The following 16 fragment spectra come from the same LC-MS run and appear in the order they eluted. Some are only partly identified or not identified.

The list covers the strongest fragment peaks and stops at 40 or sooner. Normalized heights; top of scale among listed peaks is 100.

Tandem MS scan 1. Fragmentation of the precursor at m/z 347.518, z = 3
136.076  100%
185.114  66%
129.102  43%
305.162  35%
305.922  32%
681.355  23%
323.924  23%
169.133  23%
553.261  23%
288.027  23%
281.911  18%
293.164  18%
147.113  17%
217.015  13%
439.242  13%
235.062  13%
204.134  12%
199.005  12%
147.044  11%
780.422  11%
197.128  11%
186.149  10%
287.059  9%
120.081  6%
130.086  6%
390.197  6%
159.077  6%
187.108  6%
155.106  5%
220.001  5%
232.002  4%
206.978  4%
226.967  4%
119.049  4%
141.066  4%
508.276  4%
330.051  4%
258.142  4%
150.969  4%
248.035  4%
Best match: YPVKYGEGK
Reliability: 0.99
Could also be: none
Modifications: none
Precursor neutral mass: 1039.532 Da
Residues whose order the peaks leave open: G6-E7
Marked peaks: y1-H2O 129.102, y1-NH3 130.086, Y immonium 136.076, y1 147.113, y2-NH3 187.108, y2 204.134, y8(3+) 293.164, y4 390.197, y8(2+) 439.242, y5 553.261, y6 681.355, y7 780.422

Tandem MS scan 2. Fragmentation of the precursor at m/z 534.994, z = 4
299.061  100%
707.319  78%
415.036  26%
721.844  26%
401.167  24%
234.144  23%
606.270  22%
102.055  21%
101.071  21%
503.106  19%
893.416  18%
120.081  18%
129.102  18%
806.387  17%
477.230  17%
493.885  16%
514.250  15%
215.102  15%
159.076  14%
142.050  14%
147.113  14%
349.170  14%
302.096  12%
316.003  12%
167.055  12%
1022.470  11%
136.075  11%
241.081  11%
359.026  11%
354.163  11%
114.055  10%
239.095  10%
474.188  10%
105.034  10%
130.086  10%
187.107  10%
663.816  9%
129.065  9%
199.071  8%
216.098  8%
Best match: VDN[+0.9840]ALQSGNSQESVTEQDSK
Reliability: 0.98
Could also be: none
Modifications: deamidation on N3
Precursor neutral mass: 2135.947 Da
Residues whose order the peaks leave open: V1-D2, N3-A4, Q6-Q11
Marked peaks: Q immonium 101.071, E immonium 102.055, y1-H2O 129.102, y1-NH3 130.086, y1 147.113, a2 187.107, b2 215.102, int QS 216.098, y2 234.144, int DN[+0.9840]A 302.096, y3 349.170, y6(2+) 354.163, b4 401.167, y4 477.230, b5 514.250, y5 606.270, y6 707.319, y7 806.387, y8 893.416, y9 1022.470

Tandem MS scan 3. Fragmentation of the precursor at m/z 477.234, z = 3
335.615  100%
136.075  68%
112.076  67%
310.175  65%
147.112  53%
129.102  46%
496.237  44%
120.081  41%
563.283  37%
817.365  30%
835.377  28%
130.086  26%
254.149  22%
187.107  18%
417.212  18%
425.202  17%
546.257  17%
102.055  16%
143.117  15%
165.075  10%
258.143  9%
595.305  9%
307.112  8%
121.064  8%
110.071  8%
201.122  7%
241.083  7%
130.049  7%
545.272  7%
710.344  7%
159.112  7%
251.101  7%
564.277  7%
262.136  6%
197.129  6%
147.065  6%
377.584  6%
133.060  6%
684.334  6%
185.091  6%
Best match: [+42.0106]-EKYEKDVADYK
Reliability: 0.98
Could also be: none
Modifications: acetylation on the N-terminus
Precursor neutral mass: 1428.680 Da
Residues whose order the peaks leave open: E1-D6
Marked peaks: E immonium 102.055, y1-H2O 129.102, y1-NH3 130.086, Y immonium 136.075, y1 147.112, y2 310.175, y3 425.202, y4 496.237, y5 595.305, b6-H2O 817.365, b6 835.377

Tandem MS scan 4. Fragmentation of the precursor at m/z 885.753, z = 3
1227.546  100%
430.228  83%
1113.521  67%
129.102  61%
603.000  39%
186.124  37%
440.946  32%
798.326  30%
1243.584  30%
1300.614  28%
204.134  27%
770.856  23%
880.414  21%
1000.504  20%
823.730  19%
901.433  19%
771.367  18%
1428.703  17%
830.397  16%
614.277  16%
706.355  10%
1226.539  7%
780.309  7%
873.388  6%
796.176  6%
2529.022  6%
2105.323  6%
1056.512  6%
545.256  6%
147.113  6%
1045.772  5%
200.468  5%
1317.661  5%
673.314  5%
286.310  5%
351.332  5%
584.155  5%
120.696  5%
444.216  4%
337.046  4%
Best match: GESRSEALAVDGAGKPGAEEAQDPEGK
Reliability: 0.99
Could also be: none
Modifications: none
Precursor neutral mass: 2654.237 Da
Residues whose order the peaks leave open: G1-E2, S3-L8, G12-A13, P16-E19, E20-A21, P24-E25
Marked peaks: y1-H2O 129.102, y1 147.113, y2-H2O 186.124, y2 204.134, y4 430.228, int RSEA 444.216, y5 545.256, y12(2+) 614.277, y6 673.314, y16(2+) 770.856, y25(3+) 823.730, b8 830.397, y8 873.388, b9 901.433, b10 1000.504, b23(2+) 1113.521, y12 1227.546, b13 1243.584, b14 1300.614, b15 1428.703

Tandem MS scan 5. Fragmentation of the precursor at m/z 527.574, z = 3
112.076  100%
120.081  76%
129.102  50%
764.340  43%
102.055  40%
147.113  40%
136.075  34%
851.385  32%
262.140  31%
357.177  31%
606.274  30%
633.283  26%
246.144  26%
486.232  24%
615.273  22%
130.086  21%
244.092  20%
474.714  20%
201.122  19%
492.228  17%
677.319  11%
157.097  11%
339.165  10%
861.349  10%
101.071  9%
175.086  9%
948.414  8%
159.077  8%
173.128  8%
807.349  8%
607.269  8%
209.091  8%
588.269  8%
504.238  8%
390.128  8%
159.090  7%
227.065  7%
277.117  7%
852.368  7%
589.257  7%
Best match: QDLFEPSSANTEDK
Reliability: 0.99
Could also be: none
Modifications: none
Precursor neutral mass: 1579.700 Da
Residues whose order the peaks leave open: Q1-D2, T11-E12
Marked peaks: a1 101.071, E immonium 102.055, F immonium 120.081, y1-H2O 129.102, y1-NH3 130.086, y1 147.113, int SA 159.077, b2-NH3 227.065, b2 244.092, y2 262.140, int FE 277.117, y6(2+) 339.165, b3 357.177, y9(2+) 474.714, b4-H2O 486.232, y4 492.228, b4 504.238, y5-H2O 588.269, y5-NH3 589.257, y5 606.274, b5-H2O 615.273, b5 633.283, y6 677.319, y7 764.340, y8 851.385, y9 948.414

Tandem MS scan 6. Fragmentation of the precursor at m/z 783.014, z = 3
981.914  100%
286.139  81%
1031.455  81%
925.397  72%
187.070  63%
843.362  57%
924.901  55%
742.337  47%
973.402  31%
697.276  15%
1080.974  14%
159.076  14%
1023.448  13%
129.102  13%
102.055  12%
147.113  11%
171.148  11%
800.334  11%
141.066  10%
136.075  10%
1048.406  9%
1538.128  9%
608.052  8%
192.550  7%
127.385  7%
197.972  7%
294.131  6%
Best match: GEVVNYSDSRTAEEIC[+57.0215]ESSSK
Reliability: 0.90
Could also be: none
Modifications: carbamidomethylation on C16
Precursor neutral mass: 2346.020 Da
Residues whose order the peaks leave open: G1-E2, S7-D8, S9-I15, C16-S20
Marked peaks: E immonium 102.055, y1-H2O 129.102, Y immonium 136.075, y1 147.113, a2 159.076, b2 187.070, b3 286.139, y6 697.276, y13(2+) 742.337, y15(2+) 843.362, y16(2+) 924.901, y16(2+) isotope 925.397, y17-NH3(2+) 973.402, y17(2+) 981.914, y18(2+) 1031.455, y19(2+) 1080.974

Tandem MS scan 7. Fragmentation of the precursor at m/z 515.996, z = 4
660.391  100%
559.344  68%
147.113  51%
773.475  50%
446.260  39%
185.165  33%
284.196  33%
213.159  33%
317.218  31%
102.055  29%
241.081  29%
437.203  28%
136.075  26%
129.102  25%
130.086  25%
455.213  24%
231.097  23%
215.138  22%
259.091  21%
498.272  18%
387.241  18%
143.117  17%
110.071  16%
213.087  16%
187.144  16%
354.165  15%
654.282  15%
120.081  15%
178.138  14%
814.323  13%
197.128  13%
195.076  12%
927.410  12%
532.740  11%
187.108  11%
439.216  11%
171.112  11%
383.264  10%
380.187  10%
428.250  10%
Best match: VLAVNQENEHLMEDYEK
Reliability: 0.99
Could also be: none
Modifications: none
Precursor neutral mass: 2059.955 Da
Residues whose order the peaks leave open: V1-L2, N5-E7, N8-E9, M12-D14, Y15-E16
Marked peaks: E immonium 102.055, H immonium 110.071, y1-H2O 129.102, y1-NH3 130.086, Y immonium 136.075, y1 147.113, a2 185.165, b2 213.159, b3 284.196, b4 383.264, y3 439.216, y8(2+) 532.740, y10(2+) 654.282, y6 814.323, y7 927.410

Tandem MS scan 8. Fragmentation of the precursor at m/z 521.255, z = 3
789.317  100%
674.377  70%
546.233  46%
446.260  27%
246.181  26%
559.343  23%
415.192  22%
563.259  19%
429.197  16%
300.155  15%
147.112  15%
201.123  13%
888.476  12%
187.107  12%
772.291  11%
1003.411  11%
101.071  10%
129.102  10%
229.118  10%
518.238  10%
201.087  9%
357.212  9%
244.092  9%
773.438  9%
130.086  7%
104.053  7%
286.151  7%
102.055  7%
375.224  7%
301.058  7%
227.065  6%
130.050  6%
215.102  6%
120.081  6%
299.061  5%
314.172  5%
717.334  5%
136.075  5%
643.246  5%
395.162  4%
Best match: [+42.0106]-SREMQDVDLAEVK
Reliability: 0.99
Could also be: none
Modifications: acetylation on the N-terminus
Precursor neutral mass: 1560.743 Da
Residues whose order the peaks leave open: Q5-D6
Marked peaks: Q immonium 101.071, a1 102.055, M immonium 104.053, y1-H2O 129.102, b1 130.050, y1-NH3 130.086, y1 147.112, int DV-CO 187.107, int AE 201.087, int DL-CO 201.123, int DV 215.102, int DL 229.118, int QD 244.092, y2 246.181, b2 286.151, int DLA 300.155, int LAE 314.172, y3-H2O 357.212, y3 375.224, b6(2+) 395.162, b3 415.192, int DLAE 429.197, y4 446.260, a4 518.238, b4 546.233, y5 559.343, y6 674.377, b6-NH3 772.291, y7 773.438, b6 789.317, b8 1003.411

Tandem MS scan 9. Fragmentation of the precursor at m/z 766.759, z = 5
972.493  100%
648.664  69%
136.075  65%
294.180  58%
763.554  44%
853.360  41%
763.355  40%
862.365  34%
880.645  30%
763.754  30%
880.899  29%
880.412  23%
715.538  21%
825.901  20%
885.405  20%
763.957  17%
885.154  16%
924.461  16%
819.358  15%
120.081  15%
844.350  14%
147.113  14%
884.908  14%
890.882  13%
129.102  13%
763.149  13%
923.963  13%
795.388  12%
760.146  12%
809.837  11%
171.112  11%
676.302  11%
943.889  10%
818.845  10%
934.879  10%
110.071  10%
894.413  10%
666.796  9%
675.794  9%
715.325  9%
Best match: EQHNVSPRDSAEGNDSYPSGIHLELQRESSTDFK
Reliability: 0.60
Could also be: none
Precursor neutral mass: 3828.759 Da
Marked peaks: H immonium 110.071, F immonium 120.081, y1-H2O 129.102, Y immonium 136.075, y1 147.113, int GI 171.112, y2 294.180, y17(3+) 648.664, b12-H2O(2+) 666.796, b12(2+) 675.794, b12(2+) isotope 676.302, prec-H2O(5+) 763.149, prec-NH3(5+) 763.355, prec-NH3(5+) isotope 763.554, prec-NH3(5+) 2nd isotope 763.754, prec-NH3(5+) 3rd isotope 763.957, y13(2+) 795.388, b15-H2O(2+) 809.837, b15(2+) 818.845, b16-H2O(2+) 853.360, b16(2+) 862.365, y16(2+) 923.963, y16(2+) isotope 924.461, b17-H2O(2+) 934.879, b17(2+) 943.889, y17(2+) 972.493

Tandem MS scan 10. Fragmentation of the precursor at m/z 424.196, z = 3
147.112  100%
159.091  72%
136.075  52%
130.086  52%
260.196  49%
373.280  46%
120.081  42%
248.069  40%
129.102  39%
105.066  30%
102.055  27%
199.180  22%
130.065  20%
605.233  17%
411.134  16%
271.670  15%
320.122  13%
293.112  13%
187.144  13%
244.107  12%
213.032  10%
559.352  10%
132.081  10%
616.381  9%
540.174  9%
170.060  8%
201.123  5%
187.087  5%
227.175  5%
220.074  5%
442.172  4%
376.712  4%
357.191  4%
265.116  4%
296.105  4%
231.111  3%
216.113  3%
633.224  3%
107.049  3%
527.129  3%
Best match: SC[+57.0215]YEDGWLIK
Reliability: 0.99
Could also be: none
Modifications: carbamidomethylation on C2
Precursor neutral mass: 1269.566 Da
Residues whose order the peaks leave open: S1-C2, G6-W7
Marked peaks: E immonium 102.055, y1-H2O 129.102, y1-NH3 130.086, Y immonium 136.075, y1 147.112, W immonium 159.091, y3(2+) 187.144, int LI-CO 199.180, int GW-CO 216.113, a2 220.074, int LI 227.175, int GW 244.107, b2 248.069, y2 260.196, int YE-CO 265.116, y4-NH3(2+) 271.670, int YE 293.112, int GWL 357.191, y3 373.280, b3 411.134, b4 540.174, y5 616.381

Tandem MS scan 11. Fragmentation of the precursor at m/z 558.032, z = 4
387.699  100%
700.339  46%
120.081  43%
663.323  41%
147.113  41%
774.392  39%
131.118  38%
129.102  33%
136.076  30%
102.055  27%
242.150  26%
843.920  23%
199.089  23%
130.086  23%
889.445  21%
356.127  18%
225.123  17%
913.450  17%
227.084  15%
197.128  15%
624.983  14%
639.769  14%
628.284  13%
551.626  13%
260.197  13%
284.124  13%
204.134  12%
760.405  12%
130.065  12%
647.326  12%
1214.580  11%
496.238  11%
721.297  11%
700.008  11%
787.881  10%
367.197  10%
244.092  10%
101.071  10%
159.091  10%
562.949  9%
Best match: LQDSVLERWVNDPQRMDK
Reliability: 0.90
Could also be: none
Modifications: none
Precursor neutral mass: 2228.099 Da
Residues whose order the peaks leave open: L1-Q2, S4-V5, L6-D12, P13-D17
Marked peaks: Q immonium 101.071, E immonium 102.055, y1-H2O 129.102, y1-NH3 130.086, y1 147.113, W immonium 159.091, b2-NH3 225.123, b2 242.150, y6(2+) 387.699, y13(3+) 562.949, y15(3+) 624.983, int PQRMD 628.284, y16(3+) 663.323, y6 774.392, y13(2+) 843.920

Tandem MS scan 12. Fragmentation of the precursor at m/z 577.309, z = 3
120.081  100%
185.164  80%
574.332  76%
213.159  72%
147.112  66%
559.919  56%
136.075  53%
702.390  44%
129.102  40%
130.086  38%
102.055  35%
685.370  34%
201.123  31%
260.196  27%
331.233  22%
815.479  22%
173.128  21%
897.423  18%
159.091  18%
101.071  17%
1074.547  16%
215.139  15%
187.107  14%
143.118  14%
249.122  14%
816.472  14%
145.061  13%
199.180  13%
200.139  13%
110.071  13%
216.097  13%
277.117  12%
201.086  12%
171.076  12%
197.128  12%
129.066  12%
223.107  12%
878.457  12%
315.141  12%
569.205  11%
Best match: VLVSGAEDGSLQGWALK
Reliability: 0.99
Could also be: none
Modifications: none
Precursor neutral mass: 1728.905 Da
Residues whose order the peaks leave open: V1-L2, V3-E7, D8-S10, G13-W14
Marked peaks: Q immonium 101.071, E immonium 102.055, int GA 129.066, y1-H2O 129.102, y1-NH3 130.086, int SG 145.061, y1 147.112, W immonium 159.091, int SL-CO 173.128, a2 185.164, int VS 187.107, int AE 201.086, int SL 201.123, b2 213.159, int SGA 216.097, y2 260.196, y3 331.233, y5 574.332, y6-NH3 685.370, y6 702.390, y7 815.479, b10-H2O 897.423, y10 1074.547

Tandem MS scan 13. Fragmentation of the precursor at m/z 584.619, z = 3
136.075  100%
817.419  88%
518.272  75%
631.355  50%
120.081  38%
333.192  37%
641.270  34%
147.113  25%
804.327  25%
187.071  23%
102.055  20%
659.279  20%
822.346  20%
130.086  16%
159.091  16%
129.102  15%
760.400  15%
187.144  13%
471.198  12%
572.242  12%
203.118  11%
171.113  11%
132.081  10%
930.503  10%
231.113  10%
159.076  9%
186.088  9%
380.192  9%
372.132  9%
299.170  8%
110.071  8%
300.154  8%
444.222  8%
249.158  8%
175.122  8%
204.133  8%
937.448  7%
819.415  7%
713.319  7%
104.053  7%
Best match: TPNC[+57.0215]VSYLGELGQWK
Reliability: 0.99
Could also be: none
Modifications: carbamidomethylation on C4
Precursor neutral mass: 1750.835 Da
Residues whose order the peaks leave open: T1-S6, G12-Q13
Marked peaks: E immonium 102.055, y1-H2O 129.102, y1-NH3 130.086, Y immonium 136.075, y1 147.113, int GE-CO 159.076, W immonium 159.091, a2 171.113, int GQ 186.088, int GE 187.071, int LGQ 299.170, int LGE 300.154, y2 333.192, int PNC[+57.0215] 372.132, y3-NH3 444.222, int PNC[+57.0215]V 471.198, y4 518.272, y5 631.355, b6-H2O 641.270, b6 659.279, y6 760.400, b7-H2O 804.327, y7 817.419, b7 822.346, y8 930.503

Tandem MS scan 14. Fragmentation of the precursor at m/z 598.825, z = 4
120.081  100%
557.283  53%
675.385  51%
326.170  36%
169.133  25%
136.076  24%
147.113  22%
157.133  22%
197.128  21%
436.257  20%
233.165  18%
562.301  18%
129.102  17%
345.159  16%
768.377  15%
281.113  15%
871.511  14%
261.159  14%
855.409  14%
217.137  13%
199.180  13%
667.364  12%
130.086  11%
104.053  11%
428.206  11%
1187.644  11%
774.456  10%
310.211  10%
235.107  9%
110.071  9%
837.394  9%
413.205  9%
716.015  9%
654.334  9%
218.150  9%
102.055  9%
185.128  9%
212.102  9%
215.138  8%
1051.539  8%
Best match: RWVDPNSPVLLEDPVLC[+57.0215]ALAK
Reliability: 0.99
Could also be: none
Modifications: carbamidomethylation on C17
Precursor neutral mass: 2391.271 Da
Residues whose order the peaks leave open: R1-D4, P8-V9, L10-D13, C17-L19
Marked peaks: E immonium 102.055, y1-H2O 129.102, y1-NH3 130.086, y1 147.113, y2 218.150, int PVL 310.211, int LC[+57.0215]A 345.159, b7(2+) 428.206, y8(2+) 436.257, b4 557.283, y5 562.301, b5 654.334, int PVLLED 667.364, y6 675.385, b6 768.377, y7 774.456, b7-H2O 837.394, b7 855.409, y8 871.511, b9 1051.539

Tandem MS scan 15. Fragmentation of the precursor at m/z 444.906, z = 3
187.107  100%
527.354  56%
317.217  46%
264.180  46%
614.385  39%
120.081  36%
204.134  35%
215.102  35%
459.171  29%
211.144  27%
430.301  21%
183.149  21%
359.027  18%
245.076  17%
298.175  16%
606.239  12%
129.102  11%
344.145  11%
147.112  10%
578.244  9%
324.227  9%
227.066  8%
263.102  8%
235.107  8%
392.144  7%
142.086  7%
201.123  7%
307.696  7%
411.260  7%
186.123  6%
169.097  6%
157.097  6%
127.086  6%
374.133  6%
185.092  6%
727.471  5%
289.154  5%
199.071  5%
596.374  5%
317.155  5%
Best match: DVEDFLSPLLGK
Reliability: 0.99
Could also be: none
Modifications: none
Precursor neutral mass: 1331.696 Da
Residues whose order the peaks leave open: D1-V2
Marked peaks: F immonium 120.081, y1-H2O 129.102, y1 147.112, int SP-CO 157.097, int PL-CO 183.149, int SP 185.092, y2-H2O 186.123, a2 187.107, int LS 201.123, y2 204.134, int PL 211.144, b2 215.102, int ED-H2O 227.066, int DF-CO 235.107, int ED 245.076, int DF 263.102, y5(2+) 264.180, int LSP 298.175, y6(2+) 307.696, y3 317.217, int PLL 324.227, b3 344.145, int EDF-H2O 374.133, int EDF 392.144, int LSPL 411.260, y4 430.301, b4 459.171, y5 527.354, a5 578.244, y6-H2O 596.374, b5 606.239, y6 614.385, y7 727.471

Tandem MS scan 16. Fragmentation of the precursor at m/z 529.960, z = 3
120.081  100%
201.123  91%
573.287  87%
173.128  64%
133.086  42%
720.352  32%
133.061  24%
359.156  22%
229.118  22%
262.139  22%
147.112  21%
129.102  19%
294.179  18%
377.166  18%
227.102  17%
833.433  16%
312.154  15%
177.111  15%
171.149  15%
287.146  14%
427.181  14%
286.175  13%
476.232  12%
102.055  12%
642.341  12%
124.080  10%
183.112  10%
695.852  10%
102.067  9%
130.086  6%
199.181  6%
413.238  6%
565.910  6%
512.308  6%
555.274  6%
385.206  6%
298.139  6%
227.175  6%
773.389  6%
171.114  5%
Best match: DLSLGGVLLFPVDDK
Reliability: 0.99
Could also be: none
Modifications: none
Precursor neutral mass: 1586.858 Da
Residues whose order the peaks leave open: D1-L2, S3-V7
Marked peaks: F immonium 120.081, y1-H2O 129.102, y1-NH3 130.086, y1 147.112, int LL-CO 199.181, a2 201.123, int LL 227.175, b2 229.118, y2 262.139, y5(2+) 287.146, b3-H2O 298.139, int PVD 312.154, y3-H2O 359.156, y3 377.166, int PVDD 427.181, y4 476.232, y5-H2O 555.274, y5 573.287, b7 642.341, y6 720.352, y7 833.433

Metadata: Sample: Homo sapiens. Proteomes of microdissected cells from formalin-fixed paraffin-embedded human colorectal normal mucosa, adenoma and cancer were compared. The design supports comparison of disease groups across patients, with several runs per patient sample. Recorded for this sample: material: colorectal tissue, microdissected cells (FFPE); clinical group: normal mucosa. Digestion was done with trypsin. Frag. method: HCD.